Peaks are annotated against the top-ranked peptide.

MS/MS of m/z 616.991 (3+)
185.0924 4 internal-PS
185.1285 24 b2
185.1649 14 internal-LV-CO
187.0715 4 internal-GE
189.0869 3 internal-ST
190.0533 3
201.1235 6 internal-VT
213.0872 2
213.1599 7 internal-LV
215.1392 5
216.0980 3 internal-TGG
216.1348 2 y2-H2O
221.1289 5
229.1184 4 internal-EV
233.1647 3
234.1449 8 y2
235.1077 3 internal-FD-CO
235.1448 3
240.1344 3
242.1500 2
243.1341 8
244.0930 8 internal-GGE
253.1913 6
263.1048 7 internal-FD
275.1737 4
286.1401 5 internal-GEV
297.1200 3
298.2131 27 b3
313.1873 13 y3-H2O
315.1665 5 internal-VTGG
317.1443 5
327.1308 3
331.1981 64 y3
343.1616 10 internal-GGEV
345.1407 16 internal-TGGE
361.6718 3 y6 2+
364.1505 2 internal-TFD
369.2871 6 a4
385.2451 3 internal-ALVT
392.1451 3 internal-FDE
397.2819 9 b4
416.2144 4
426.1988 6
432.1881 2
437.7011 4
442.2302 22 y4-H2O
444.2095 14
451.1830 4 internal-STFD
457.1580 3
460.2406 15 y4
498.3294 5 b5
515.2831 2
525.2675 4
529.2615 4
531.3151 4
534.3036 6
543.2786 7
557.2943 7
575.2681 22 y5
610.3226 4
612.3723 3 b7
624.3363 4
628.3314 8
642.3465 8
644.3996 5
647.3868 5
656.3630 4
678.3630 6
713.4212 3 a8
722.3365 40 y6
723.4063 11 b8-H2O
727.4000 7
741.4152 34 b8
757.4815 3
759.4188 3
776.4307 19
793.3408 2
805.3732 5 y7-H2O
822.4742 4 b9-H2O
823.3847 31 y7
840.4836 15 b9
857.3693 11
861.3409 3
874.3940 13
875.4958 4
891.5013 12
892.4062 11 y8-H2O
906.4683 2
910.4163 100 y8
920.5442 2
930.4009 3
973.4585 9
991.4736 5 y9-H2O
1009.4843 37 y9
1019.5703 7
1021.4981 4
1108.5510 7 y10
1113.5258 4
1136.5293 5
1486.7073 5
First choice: LALVTGGEVVSTFDEPSK
Confidence: secure
Mods: none; Calculated monoisotopic mass: 1847.9517 Da; Cleavages seen: 14 of 17

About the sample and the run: Sampled organism(s): Saccharomyces cerevisiae. The protease used was trypsin. Recorded on Orbitrap Fusion Lumos. Charge deconvolution was applied to those fragments whose charge was readable.